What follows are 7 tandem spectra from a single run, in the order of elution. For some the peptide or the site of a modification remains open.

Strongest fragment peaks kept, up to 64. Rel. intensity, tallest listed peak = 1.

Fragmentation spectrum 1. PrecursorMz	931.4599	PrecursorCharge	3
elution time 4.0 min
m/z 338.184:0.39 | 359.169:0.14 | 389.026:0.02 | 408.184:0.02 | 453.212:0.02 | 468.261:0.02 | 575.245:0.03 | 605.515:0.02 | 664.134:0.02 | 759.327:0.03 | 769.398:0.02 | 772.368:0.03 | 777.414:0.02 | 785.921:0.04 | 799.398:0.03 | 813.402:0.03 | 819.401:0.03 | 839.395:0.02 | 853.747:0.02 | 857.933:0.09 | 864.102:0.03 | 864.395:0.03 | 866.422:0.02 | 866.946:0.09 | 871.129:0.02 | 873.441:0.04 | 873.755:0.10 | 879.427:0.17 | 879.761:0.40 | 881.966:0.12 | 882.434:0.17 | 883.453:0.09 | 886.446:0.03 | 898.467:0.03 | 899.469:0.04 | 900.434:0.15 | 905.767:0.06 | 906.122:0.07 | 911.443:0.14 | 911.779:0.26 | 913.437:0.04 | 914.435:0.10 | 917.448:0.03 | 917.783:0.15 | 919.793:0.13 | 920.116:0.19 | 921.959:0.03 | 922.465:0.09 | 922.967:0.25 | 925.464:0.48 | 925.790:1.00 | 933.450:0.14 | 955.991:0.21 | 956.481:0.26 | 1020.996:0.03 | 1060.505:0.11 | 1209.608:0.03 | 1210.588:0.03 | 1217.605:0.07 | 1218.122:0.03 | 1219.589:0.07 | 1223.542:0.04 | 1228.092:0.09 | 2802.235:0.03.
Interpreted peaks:
338.184	y2
359.169	b3
453.212	y3
575.245	b5
799.398	b7-NH3
857.933	y14-H2O++
864.395	y7-H2O
866.946	y14++
879.427	y22+++
879.761	y22+++ M+1
898.467	b15++
913.437	b8-H2O
914.435	b8-NH3
922.465	y15-H2O++
922.967	y15-NH3++
925.464	p-H2O+++
925.790	p-NH3+++
955.991	b16++
1060.505	b9
1217.605	y20++
1219.589	b21-NH3++
1223.542	y10
1228.092	b21++
Best hit: RSDSELKDEKPKRPEDESGRDYR (probable)
Mods: none | Chemical formula: C114H186N38O44 | Matched intensity: 59% | Backbone bonds with an ion: 9 of 22 | Measured neutral mass: 2791.358 Da | Order taken from the database: S2-D3, S4-E5, L6-E9, K10-R13, P14-E15, E17-R20, Y22-R23

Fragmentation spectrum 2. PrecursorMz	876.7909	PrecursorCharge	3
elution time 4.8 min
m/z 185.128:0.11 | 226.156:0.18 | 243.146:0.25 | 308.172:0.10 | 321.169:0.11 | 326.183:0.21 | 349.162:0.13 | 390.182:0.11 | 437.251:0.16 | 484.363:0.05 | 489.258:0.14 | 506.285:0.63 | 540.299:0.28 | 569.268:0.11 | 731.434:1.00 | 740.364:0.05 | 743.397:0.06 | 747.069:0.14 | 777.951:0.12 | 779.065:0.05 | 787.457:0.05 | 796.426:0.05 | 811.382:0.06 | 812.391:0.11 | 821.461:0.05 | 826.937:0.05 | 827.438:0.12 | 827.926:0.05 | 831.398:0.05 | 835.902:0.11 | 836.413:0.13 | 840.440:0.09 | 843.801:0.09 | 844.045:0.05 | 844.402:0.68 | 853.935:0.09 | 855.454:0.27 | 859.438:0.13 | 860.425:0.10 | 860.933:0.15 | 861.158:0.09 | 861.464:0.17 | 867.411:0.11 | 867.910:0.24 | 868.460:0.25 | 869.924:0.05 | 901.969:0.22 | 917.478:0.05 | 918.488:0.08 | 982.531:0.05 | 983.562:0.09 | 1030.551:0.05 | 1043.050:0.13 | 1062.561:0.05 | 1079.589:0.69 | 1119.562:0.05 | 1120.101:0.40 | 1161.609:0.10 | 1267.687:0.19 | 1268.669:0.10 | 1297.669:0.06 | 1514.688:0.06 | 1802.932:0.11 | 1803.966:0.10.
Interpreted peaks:
226.156	internal PK
243.146	b3
326.183	b4-CH4SO
349.162	internal PGGH
390.182	b4
437.251	internal PGGPK
489.258	y4-NH3
506.285	y4
540.299	y10++
731.434	y6
796.426	y16++
901.969	y19++
982.531	y9
1030.551	b13-CH4SO
1062.561	y10-NH3
1079.589	y10
1120.101	y24++
1802.932	y19
Best hit: GGKM[Oxidation]PGGPKPGGGPGLSTPGGHPKPPHR (probable)
Mods: oxidation on M4 | Chemical formula: C114H182N38O32S | Matched intensity: 47% | Backbone bonds with an ion: 8 of 27 | Measured neutral mass: 2627.351 Da | Order taken from the database: G1-K3, P5-K9, P10-G12, G13-T18, G20-H22, P23-K24, P25-R28

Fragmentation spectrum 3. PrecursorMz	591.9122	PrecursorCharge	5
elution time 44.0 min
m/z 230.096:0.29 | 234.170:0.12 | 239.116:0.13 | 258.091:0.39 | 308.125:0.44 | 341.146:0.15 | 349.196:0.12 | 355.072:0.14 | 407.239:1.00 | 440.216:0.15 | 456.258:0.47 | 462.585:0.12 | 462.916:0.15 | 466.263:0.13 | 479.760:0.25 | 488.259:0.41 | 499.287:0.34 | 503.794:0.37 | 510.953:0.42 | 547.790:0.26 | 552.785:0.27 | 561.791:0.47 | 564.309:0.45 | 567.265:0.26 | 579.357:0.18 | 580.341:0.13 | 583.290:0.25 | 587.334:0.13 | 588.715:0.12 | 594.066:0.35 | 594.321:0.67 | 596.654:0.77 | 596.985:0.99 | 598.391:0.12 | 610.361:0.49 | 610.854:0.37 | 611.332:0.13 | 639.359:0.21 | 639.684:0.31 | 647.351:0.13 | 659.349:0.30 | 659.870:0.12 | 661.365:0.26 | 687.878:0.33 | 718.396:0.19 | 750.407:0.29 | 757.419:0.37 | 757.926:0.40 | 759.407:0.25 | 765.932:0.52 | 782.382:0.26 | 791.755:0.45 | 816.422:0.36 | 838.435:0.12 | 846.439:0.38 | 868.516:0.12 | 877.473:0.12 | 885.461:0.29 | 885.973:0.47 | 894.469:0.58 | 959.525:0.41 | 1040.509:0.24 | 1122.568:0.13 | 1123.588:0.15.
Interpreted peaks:
230.096	internal PC[Carbamidomethyl]-CO
258.091	internal PC[Carbamidomethyl]
308.125	internal SGY
407.239	y11+++
456.258	y4
503.794	y9++
510.953	y14+++
564.309	y15+++
583.290	b5
596.654	y16+++
596.985	y16+++ M+1
610.361	y11++
639.359	y17+++
659.349	y12-NH3++
757.419	y14-NH3++
757.926	y14-NH3++ M+1
759.407	y21+++
765.932	y14++
791.755	y22+++
885.461	y16-H2O++
885.973	y16-NH3++
894.469	y16++
1040.509	b10
Best hit: KSGYFPSSSVKPC[Carbamidomethyl]PVDGRPPISRPPSR (probable)
Mods: carbamidomethylation on C13 | Chemical formula: C130H207N39O38S | Matched intensity: 53% | Backbone bonds with an ion: 9 of 26 | Measured neutral mass: 2954.525 Da | Order taken from the database: K1-F5, S7-V10, P14-D16, G17-R18, P19-R23, P24-R27

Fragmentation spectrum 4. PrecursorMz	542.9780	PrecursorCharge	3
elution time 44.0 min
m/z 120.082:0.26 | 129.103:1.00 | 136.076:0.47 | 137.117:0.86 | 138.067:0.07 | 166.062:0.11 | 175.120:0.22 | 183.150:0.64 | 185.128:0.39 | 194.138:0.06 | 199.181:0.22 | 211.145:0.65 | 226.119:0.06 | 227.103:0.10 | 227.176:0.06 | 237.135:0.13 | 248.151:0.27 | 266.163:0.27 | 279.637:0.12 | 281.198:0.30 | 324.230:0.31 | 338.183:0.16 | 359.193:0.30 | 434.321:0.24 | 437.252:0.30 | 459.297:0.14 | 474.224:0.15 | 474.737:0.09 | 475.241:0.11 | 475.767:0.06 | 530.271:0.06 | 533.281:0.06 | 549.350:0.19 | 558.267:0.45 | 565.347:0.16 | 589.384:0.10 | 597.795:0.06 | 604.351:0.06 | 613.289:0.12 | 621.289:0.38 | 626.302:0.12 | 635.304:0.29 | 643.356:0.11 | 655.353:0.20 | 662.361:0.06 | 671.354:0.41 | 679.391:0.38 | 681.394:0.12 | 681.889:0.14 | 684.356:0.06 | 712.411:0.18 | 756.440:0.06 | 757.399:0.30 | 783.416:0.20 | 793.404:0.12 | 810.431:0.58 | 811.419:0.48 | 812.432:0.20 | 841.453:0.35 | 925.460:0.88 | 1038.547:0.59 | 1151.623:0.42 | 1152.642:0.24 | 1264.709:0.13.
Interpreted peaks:
136.076	Imm-Y
175.120	y1
248.151	b2-H2O
266.163	b2
324.230	internal PLL
338.183	y2
437.252	y3
565.347	y4
589.384	b5
662.361	y5-NH3
679.391	y5
793.404	y6-NH3
810.431	y6
925.460	y7
1038.547	y8
1151.623	y9
1264.709	y10
Best hit: HKPLLIDMNKVYR (secure)
Mods: none | Chemical formula: C74H123N21O18S | Matched intensity: 33% | Backbone bonds with an ion: 11 of 12 | Measured neutral mass: 1625.912 Da | Order taken from the database: H1-K2

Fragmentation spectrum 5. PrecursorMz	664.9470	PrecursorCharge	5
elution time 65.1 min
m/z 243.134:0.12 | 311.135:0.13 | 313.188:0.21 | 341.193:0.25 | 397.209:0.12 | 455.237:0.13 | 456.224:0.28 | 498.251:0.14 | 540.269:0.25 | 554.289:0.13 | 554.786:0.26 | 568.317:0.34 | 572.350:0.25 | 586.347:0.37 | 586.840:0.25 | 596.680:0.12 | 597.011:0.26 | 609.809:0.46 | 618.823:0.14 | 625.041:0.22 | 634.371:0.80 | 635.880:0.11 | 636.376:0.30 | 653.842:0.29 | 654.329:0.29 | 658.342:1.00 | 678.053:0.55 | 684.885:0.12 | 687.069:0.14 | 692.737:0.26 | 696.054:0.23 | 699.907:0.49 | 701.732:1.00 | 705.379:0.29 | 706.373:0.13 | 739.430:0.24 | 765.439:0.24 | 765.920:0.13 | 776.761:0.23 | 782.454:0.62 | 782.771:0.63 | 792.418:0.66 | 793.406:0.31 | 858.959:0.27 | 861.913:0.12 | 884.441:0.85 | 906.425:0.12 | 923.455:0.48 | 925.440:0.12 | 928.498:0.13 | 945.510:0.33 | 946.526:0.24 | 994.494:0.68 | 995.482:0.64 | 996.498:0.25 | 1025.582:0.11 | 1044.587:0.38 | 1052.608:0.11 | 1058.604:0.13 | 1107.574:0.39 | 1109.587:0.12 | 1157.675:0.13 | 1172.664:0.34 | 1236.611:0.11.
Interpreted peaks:
313.188	internal AQL
341.193	y3
455.237	y4
554.289	y10++
568.317	y5
586.347	b10++
609.809	y11-NH3++
635.880	b11++
653.842	y12++
699.907	b12++
705.379	y6
765.439	b13++
792.418	y7
906.425	y8-NH3
923.455	y8
994.494	y9
1058.604	b9
1107.574	y10
Best hit: ILFNKKENALVQMADGNQAQLAMSHLNGHK (probable)
Mods: none | Chemical formula: C143H234N44O43S2 | Matched intensity: 30% | Backbone bonds with an ion: 14 of 29 | Measured neutral mass: 3319.699 Da | Order taken from the database: I1-A9, A14-Q18, A19-Q20, G28-K30

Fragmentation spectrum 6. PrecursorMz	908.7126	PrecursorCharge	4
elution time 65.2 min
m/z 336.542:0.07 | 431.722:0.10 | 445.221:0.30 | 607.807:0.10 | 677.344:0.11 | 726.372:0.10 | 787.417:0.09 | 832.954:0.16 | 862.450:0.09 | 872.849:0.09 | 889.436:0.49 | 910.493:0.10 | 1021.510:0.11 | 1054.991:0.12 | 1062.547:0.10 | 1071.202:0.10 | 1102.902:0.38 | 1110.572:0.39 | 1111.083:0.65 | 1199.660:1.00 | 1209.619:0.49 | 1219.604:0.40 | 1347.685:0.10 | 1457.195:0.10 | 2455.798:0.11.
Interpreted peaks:
607.807	b10++
726.372	internal PPKHEH
832.954	y14++
1071.202	b28+++
1102.902	y28+++
1110.572	y19++
1111.083	y19++ M+1
1199.660	y10
1209.619	y21++
Best hit: IPDPPKHEHYPTPSGWQPPRDPPPNLPYFVR (uncertain)
Measured neutral mass: 3630.821 Da

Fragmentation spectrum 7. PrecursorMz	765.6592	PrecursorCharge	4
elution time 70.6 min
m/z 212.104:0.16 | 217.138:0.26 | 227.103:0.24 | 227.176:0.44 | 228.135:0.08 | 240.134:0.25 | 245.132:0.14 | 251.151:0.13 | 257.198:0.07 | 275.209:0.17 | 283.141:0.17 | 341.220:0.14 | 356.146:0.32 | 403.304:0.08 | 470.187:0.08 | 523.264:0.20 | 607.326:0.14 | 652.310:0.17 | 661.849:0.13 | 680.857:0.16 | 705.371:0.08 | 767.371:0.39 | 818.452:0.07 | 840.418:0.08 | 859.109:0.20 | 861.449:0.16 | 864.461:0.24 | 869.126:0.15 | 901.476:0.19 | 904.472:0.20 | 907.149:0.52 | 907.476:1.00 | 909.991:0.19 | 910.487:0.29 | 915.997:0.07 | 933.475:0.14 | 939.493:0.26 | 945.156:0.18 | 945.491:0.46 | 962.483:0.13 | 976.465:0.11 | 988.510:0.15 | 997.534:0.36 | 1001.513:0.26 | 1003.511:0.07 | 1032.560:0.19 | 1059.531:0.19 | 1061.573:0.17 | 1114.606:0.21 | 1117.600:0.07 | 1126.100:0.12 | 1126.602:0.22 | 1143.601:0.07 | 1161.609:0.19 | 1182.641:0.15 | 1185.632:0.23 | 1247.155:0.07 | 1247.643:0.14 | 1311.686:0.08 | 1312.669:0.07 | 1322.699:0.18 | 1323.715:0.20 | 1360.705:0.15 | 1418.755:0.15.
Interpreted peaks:
227.176	b2
257.198	y2-H2O
275.209	y2
341.220	b3
356.146	internal PEE
403.304	y3
470.187	internal NPEE
904.472	y7
907.149	y22+++
907.476	y15-NH3++
915.997	y15++
945.156	y23+++
945.491	y23+++ M+1
997.534	y16++
1061.573	y17++
1126.100	y18++
1126.602	y18++ M+1
1143.601	y9-H2O
1161.609	y9
1182.641	y19++
1247.155	y20++
1311.686	y21++
1418.755	y11
Best hit: ILNPEEIEKYVAEIEKEKEENEKKK (secure)
Mods: none | Chemical formula: C135H223N33O47 | Matched intensity: 43% | Backbone bonds with an ion: 14 of 24 | Measured neutral mass: 3058.608 Da | Order taken from the database: V11-I14, E15-K16, E17-K18, E19-E22
Probably mixed in: MLLHSEQHPGQLKDNVSSPGGATIHALHVLESGGFR [z=5] - b2 245.132, y5 523.264, y6 652.310, y8 864.461, b8 976.465, y9 1001.513, y10 1114.606, y12 1322.699

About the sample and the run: Taxonomy: Homo sapiens. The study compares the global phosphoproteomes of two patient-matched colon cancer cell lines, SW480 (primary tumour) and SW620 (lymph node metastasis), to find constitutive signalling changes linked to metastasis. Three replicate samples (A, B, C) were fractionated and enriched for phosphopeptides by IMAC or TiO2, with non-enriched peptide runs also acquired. Recorded for this sample: material: cultured colon cancer cells; method: Q Exactive LC-MS/MS. The proteins underwent trypsin digestion. Peptide fragmentation: HCD.